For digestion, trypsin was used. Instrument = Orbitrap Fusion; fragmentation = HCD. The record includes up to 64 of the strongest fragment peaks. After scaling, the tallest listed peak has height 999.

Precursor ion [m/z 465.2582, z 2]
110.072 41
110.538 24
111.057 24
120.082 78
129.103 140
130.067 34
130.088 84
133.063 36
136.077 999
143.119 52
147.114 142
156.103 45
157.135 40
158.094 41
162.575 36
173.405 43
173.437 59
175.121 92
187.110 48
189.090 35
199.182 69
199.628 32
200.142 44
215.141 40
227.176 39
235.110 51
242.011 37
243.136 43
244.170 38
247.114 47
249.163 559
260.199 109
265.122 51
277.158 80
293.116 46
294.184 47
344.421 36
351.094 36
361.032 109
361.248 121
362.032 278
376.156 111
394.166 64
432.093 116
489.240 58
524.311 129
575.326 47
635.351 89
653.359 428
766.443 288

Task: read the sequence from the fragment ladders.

Precursor: m/z 465.2582; charge: 2+; neutral mass: 928.502 Da.

Here is the y series, read from the C-terminus and starting from water plus a proton (19.018):
y1 147.114: +128.096 = K
y2 260.199: +113.085 = L/I
y3 361.248: +101.049 = T
y4 524.311: +163.063 = Y
y5 653.359: +129.048 = E
y6 766.443: +113.084 = L/I
The gap from the last y ion to the whole peptide (MH+) is 163.07, which corresponds to Y

The peptide that matches is YLEYTLK, with a calculated mass of 928.491 Da. Caveat: nothing in these steps tells L from I.

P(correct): 99%
Interpreted peaks:
y1-H2O: 129.103
y1-NH3: 130.088
imm. Y: 136.077
y1: 147.114
internal-TL: 215.141
internal-LE: 243.136
a2: 249.163
y2: 260.199
internal-YT: 265.122
b2: 277.158
internal-EY: 293.116
y3: 361.248
internal-EYT-H2O: 376.156
internal-EYT: 394.166
y4: 524.311
y5-H2O: 635.351
y5: 653.359
y6: 766.443